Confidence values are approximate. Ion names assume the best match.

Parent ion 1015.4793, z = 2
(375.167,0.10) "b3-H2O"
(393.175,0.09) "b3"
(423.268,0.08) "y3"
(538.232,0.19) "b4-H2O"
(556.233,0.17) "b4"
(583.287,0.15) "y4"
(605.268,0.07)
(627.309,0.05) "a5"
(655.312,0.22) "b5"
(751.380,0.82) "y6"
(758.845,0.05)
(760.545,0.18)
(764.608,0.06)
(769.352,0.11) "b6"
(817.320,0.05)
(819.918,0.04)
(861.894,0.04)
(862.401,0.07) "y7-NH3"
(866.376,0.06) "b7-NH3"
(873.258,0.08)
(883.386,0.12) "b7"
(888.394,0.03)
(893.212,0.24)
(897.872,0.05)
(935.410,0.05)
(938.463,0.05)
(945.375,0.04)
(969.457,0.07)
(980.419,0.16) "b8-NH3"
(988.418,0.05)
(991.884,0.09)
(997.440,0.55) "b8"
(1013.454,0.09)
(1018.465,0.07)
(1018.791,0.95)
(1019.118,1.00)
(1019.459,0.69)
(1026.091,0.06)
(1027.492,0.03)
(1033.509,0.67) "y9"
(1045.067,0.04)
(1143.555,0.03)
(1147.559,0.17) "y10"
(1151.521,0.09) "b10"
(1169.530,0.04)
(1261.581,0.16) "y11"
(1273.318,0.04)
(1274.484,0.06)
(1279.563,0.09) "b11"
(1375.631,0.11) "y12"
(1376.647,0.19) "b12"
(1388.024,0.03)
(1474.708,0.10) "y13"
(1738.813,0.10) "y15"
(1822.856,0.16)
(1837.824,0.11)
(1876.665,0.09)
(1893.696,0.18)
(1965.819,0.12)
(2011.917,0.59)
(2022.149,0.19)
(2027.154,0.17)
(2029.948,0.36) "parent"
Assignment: (+57.02)-AYTYVNNNPGQPAC(+57.02)YLK
Est. probability: 65%

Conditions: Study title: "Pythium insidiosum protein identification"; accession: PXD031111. The sample originates from Pythium sp. PV So7. Conditions of this sample: strain: Pi-S; material: cell-free culture filtrate; medium: Sabouraud dextrose broth; time: 7 days; treatment: 25 °C (ambient temperature). Protease for the digest: trypsin. The instrument in this experiment was Bruker Daltonics micrOTOF series.